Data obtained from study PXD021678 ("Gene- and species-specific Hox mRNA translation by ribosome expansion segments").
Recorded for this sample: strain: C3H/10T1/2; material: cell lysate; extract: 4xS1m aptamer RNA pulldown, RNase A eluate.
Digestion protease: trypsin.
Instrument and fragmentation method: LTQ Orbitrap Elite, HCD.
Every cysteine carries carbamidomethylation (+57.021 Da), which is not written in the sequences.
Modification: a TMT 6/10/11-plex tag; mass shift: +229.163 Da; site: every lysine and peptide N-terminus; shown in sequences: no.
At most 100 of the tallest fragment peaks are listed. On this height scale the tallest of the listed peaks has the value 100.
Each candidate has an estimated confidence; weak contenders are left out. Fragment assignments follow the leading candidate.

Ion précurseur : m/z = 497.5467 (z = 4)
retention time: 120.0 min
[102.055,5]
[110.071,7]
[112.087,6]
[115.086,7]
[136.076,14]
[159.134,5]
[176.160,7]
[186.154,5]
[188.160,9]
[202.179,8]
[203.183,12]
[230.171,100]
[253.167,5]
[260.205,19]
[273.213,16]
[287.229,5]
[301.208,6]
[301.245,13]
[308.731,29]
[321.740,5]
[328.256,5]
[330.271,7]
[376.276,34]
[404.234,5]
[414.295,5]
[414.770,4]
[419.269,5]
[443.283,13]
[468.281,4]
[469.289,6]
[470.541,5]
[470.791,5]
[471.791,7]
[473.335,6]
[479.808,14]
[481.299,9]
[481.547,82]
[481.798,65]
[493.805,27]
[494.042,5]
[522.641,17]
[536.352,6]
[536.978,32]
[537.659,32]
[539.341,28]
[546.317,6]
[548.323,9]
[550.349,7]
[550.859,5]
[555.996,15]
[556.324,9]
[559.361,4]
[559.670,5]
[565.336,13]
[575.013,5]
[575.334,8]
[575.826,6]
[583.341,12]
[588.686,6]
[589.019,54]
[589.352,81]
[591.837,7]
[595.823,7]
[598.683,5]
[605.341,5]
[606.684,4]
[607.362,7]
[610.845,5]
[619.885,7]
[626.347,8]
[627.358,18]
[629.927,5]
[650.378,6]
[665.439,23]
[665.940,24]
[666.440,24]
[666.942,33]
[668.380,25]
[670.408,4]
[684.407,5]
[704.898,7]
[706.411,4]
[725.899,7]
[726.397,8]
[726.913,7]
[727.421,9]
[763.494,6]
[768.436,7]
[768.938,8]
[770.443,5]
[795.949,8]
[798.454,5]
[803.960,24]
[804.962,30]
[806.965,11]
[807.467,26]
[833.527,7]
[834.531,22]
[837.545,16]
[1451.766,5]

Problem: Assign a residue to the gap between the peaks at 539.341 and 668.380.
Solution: Gap 129.039: glutamate (E), residue mass 129.043.

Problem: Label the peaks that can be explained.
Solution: 102.055 is immonium E; 112.087 is immonium R-NH3; 136.076 is immonium Y; 230.171 is cleaved tag; 376.276 is y1; 404.234 is y4-NH3 2+; 469.289 is y5 2+; 481.547 is parent-CH4SO 4+; 481.798 is parent-CH4SO 4+ iso1; 537.659 is y10 3+; 539.341 is y2; 548.323 is y7 2+; 591.837 is y8 2+; 627.358 is y9 2+; 650.378 is y3-H2O; 668.380 is y3

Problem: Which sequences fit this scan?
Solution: M[Oxidation]KASGTLREYK
Posterior probability: 0.99
Competing matches: nothing close

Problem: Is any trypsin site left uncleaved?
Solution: 2, on the C-terminal side of K2 and R8.

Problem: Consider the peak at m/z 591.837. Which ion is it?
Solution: The ion observed at m/z 591.837 is y8 2+. It represents the last 8 residues (SGTLREYK), charge 2+.